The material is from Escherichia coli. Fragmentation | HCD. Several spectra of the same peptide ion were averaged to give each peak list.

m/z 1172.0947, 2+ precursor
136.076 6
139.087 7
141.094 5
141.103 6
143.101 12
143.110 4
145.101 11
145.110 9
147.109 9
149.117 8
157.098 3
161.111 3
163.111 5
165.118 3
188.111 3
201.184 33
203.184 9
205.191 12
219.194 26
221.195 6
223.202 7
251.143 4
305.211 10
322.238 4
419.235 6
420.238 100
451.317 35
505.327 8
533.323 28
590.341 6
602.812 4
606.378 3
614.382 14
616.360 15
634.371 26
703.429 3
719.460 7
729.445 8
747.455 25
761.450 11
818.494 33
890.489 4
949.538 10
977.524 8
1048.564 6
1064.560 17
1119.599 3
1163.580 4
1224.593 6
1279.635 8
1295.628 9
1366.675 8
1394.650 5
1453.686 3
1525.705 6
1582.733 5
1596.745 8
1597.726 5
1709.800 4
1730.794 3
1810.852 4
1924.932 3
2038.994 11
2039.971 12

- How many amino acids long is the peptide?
  Residue count: 15.

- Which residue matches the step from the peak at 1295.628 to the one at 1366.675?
  The distance between the peaks is 71.047, which fits the residue mass of alanine (A), 71.037.

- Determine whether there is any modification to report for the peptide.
  Yes (an iTRAQ 8-plex tag on the N-terminus, carbamidomethylation on C8 and an iTRAQ 8-plex tag on K15).

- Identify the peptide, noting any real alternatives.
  {"[iTRAQ8plex]-DITLAMDC[Carbamidomethyl]AASEFYK[iTRAQ8plex]": "99%"}

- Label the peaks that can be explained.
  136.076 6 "immonium Y"
139.087 7 "?"
141.094 5 "?"
141.103 6 "?"
143.101 12 "?"
143.110 4 "?"
145.101 11 "?"
145.110 9 "?"
147.109 9 "?"
149.117 8 "?"
157.098 3 "?"
161.111 3 "?"
163.111 5 "?"
165.118 3 "?"
188.111 3 "?"
201.184 33 "?"
203.184 9 "?"
205.191 12 "?"
219.194 26 "?"
221.195 6 "?"
223.202 7 "?"
251.143 4 "?"
305.211 10 "cleaved tag"
322.238 4 "?"
419.235 6 "?"
420.238 100 "b1"
451.317 35 "y1"
505.327 8 "a2"
533.323 28 "b2"
590.341 6 "?"
602.812 4 "?"
606.378 3 "a3"
614.382 14 "y2"
616.360 15 "b3-H2O"
634.371 26 "b3"
703.429 3 "?"
719.460 7 "a4"
729.445 8 "b4-H2O"
747.455 25 "b4"
761.450 11 "y3"
818.494 33 "b5"
890.489 4 "y4"
949.538 10 "b6"
977.524 8 "y5"
1048.564 6 "y6"
1064.560 17 "b7"
1119.599 3 "y7"
1163.580 4 "precursor-NH3^2+"
1224.593 6 "b8"
1279.635 8 "y8"
1295.628 9 "b9"
1366.675 8 "b10"
1394.650 5 "y9"
1453.686 3 "b11"
1525.705 6 "y10"
1582.733 5 "b12"
1596.745 8 "y11"
1597.726 5 "y11 isotope"
1709.800 4 "y12"
1730.794 3 "?"
1810.852 4 "y13"
1924.932 3 "?"
2038.994 11 "?"
2039.971 12 "?"

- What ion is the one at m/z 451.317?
  m/z 451.317 represents y1, namely the last residue (K), charge 1+.

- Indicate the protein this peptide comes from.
  Enolase (eno, P0A6P9), residues 240 to 254.

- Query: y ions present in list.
  y1, y2, y3, y4, y5, y6, y7, y8, y9, y10, y11, y12 and y13.